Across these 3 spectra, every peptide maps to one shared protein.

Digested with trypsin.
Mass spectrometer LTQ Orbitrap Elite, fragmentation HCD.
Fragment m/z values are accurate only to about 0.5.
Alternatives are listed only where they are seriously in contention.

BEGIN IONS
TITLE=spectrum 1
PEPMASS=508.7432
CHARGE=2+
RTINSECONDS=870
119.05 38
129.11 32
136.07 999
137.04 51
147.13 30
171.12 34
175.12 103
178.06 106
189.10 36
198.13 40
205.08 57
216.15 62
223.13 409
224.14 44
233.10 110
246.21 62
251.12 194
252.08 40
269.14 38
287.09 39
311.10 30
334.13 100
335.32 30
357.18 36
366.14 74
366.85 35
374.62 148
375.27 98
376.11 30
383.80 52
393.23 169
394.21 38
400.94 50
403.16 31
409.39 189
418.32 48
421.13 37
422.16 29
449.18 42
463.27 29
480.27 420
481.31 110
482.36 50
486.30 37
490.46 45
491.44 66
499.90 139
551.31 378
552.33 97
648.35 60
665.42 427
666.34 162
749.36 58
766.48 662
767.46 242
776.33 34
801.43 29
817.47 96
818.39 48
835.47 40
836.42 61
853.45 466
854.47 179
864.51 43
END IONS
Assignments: 766.48 (y7), 853.45 (y8), 665.42 (y6), 480.27 (y4), 223.13 (a2), 551.31 (y5), 767.46 (y7 isotope), 251.12 (b2), 854.47 (y8 isotope), 393.23 (y3), 666.34 (y6 isotope), 499.90 (parent-H2O 2+), 481.31 (y4 isotope), 233.10 (b2-H2O), 175.12 (y1), 334.13 (b3-H2O), 375.27 (y3-H2O), 552.33 (y5 isotope), 246.21 (y2), 836.42 (y8-NH3), 648.35 (y6-NH3), 749.36 (y7-NH3), 449.18 (b4-NH3), 835.47 (y8-H2O), 394.21 (y3 isotope), 376.11 (y3-H2O isotope), 463.27 (y4-NH3)
Candidate peptides:
#1 YSTNASFAR, 99%

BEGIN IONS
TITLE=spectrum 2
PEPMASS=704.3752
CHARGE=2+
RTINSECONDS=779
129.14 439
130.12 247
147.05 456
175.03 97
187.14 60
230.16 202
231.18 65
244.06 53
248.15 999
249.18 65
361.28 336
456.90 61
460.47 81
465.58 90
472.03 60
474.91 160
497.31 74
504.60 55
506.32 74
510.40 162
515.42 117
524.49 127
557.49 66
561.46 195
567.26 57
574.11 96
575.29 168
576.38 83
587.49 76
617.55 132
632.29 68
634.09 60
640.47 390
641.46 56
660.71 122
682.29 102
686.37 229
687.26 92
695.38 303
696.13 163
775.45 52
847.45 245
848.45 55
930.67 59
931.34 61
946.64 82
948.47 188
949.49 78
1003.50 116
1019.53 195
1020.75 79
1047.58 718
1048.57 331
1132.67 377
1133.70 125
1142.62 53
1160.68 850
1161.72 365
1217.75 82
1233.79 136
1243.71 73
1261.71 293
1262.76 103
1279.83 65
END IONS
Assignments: 248.15 (y2), 1160.68 (b11), 1047.58 (b10), 147.05 (a2 or y1), 129.14 (y1-H2O), 1161.72 (b11 isotope), 361.28 (y3), 1048.57 (b10 isotope), 695.38 (parent-H2O 2+), 1261.71 (b12), 847.45 (b8), 230.16 (y2-H2O), 1019.53 (a10), 561.46 (y5), 948.47 (b9), 474.91 (b9 2+), 1233.79 (y11), 617.55 (y11 2+), 524.49 (b10 2+), 1262.76 (b12 isotope), 175.03 (b2), 574.11 (y10 2+), 946.64 (y8), 460.47 (y4), 949.49 (b9 isotope), 1243.71 (b12-H2O), 931.34 (b9-NH3), 848.45 (b8 isotope), 244.06 (b3-H2O), 1142.62 (b11-H2O)
Candidate peptides:
#1 SSSSINRDTVITK, 99%

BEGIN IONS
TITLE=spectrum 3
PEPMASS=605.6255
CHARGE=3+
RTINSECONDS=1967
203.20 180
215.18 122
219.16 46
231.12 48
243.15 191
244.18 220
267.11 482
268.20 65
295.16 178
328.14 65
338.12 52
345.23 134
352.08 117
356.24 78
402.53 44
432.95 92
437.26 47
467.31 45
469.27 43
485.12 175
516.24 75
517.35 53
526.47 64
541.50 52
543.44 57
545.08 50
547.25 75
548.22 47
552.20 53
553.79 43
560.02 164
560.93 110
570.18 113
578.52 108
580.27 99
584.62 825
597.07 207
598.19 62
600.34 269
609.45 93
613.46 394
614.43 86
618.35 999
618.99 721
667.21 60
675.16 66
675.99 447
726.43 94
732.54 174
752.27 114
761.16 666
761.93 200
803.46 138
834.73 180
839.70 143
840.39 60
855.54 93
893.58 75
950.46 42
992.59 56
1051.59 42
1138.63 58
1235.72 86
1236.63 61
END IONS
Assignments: 618.35 (y11 2+), 761.16 (y14 2+), 267.11 (a2), 675.99 (y12 2+), 244.18 (y2), 834.73 (y15 2+ or b15 2+), 295.16 (b2), 732.54 (y13 2+), 803.46 (y7), 345.23 (y3), 352.08 (b3), 580.27 (b5), 609.45 (y11-H2O 2+), 1235.72 (y11), 547.25 (y5), 328.14 (y3-NH3), 526.47 (y9 2+), 1236.63 (y11 isotope), 1138.63 (y10), 437.26 (a4), 1051.59 (y9), 950.46 (y8)
Candidate peptides:
#1 M[+15.9949]FGLDPSTFKQSDTPK, 99%

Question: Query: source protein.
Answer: Uncharacterized protein (Ccel_0835, B8I8H9, Ruminiclostridium cellulolyticum).

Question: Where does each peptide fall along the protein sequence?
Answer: SSSSINRDTVITK (31-43), MFGLDPSTFKQSDTPK (52-67), YSTNASFAR (155-163).

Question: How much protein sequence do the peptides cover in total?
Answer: 38 of 257 residues; coverage 15%.